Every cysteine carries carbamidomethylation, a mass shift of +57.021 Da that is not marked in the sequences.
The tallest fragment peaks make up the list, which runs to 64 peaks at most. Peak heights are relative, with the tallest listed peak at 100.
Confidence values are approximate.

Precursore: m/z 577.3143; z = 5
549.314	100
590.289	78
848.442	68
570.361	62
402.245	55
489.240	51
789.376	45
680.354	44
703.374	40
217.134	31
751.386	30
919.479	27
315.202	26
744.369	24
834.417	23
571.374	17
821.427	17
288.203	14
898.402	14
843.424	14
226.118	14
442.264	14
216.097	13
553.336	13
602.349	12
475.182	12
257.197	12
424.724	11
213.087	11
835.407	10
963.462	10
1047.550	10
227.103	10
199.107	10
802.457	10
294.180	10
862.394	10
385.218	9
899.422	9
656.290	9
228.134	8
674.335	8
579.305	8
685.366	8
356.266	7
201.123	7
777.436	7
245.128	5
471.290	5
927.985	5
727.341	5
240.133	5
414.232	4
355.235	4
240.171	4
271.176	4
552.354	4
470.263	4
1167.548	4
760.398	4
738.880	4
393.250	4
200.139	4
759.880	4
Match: KKVVDPFSKKDWYDVKAPAMFNIR
Confidence: high
Mods: none | Molecular formula: C135H208N34O34S | Calculated mass: 2881.5313 Da | Precursor error: +1.3 ppm | Matched intensity: 49% | Bonds covered: 10 of 23 | Protein: Small ribosomal subunit protein eS1 (RPS3A, P61247) | Order not fixed by the main ion series: V4-D5, P6-K16, I23-R24
Ions assigned: 200.14 internal-KA | 213.09 internal-DP | 217.13 internal-PF-CO | 228.13 internal-NI | 240.13 internal-APA | 240.17 b2-NH3 | 245.13 internal-PF | 257.20 b2 | 271.18 y2-NH3 | 288.20 y2 | 356.27 b3 | 385.22 y3-NH3 | 402.25 y3 | 414.23 internal-DVKA | 424.72 y7 2+ | 442.26 internal-KVVD | 549.31 y4 | 552.35 b5-H2O | 553.34 b5-NH3 | 570.36 b5 | 674.34 internal-PAMFNI | 680.35 y5 | 751.39 y6 | 848.44 y7 | 919.48 y8
Further peaks fit a co-eluting peptide: TAVDGPDLEMLTGQER, charge 3, m/z 577.95; its peaks: 489.24 y4 | 590.29 y5 | 656.29 b7 | 703.37 y6 | 834.42 y7

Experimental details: The analysed material came from Homo sapiens. Experimental condition: material: cultured cells; fraction: HILIC fraction 14. Digestion protease: trypsin. MS2 fragmentation method: HCD.